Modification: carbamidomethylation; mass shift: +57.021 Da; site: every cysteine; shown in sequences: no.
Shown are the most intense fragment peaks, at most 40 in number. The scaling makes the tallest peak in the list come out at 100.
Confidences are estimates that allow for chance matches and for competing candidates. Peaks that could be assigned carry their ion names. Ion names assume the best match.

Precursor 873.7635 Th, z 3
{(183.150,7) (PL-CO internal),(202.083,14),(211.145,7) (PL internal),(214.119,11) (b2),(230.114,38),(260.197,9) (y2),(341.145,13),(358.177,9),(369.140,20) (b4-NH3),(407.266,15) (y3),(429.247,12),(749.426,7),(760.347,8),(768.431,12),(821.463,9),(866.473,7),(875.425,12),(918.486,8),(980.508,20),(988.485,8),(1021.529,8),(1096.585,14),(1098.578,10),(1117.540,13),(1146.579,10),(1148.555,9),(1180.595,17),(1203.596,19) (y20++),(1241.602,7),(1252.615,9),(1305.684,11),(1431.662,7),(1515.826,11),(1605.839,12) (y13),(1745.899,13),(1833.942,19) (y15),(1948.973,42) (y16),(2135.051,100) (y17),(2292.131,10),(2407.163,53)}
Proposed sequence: VNN[+0.9840]GVWDLDRPLEEDCSLVFLK
Chance of being right: 40%
Observed mass: 2618.269 Da

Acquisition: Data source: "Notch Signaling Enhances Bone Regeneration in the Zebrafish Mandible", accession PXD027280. Source species: Danio rerio. Conditions of this sample: material: regenerating mandible tissue. Protease for the digest: trypsin. Measured on Q Exactive HF. Charge deconvolution was applied to those fragments whose charge was readable.